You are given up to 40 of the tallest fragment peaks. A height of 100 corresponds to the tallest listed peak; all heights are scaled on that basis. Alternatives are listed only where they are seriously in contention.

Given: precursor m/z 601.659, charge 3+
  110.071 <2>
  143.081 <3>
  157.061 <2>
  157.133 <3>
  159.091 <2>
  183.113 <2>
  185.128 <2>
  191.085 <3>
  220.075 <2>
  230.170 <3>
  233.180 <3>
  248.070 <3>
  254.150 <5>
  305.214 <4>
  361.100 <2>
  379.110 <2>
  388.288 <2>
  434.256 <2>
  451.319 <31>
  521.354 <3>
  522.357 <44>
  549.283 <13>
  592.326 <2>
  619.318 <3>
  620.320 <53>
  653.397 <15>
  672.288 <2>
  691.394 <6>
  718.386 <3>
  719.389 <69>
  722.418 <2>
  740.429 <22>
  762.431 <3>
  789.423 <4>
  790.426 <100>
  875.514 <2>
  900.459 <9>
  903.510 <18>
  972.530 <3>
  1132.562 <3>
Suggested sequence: [TMTpro]-EDAVALC[Carbamidomethyl]SMAK[TMTpro]
Reliability: very high, 99%
Elemental formula: C64[13C]14H133N15[15N]4O24S2 | Explained intensity: 90% | Bond coverage: 10 of 10 | Neutral mass: 1801.955 Da
Peak assignments: int AL-CO 157.133; int AL 185.128; int C[Carbamidomethyl]S-CO 220.075; int C[Carbamidomethyl]S 248.070; whole tag 305.214; int C[Carbamidomethyl]SM-H2O 361.100; int C[Carbamidomethyl]SM 379.110; b1 434.256; y1 451.319; y2 522.357; b2 549.283; y8++ 592.326; b3 620.320; y3 653.397; a4 691.394; b4 719.389; y4-H2O 722.418; y4 740.429; a5 762.431; b5 790.426; a6 875.514; y5 900.459; b6 903.510; b8-H2O 1132.562

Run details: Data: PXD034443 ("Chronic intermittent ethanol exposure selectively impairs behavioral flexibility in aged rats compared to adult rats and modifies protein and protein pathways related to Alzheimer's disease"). Taxon: Rattus norvegicus. Sample conditions: material: hippocampus; time: aged (70 weeks old at start); tmt mix: ethanol gavage and water gavage rats; fraction: 23. enzyme=trypsin. The instrument in this experiment was Q Exactive HF.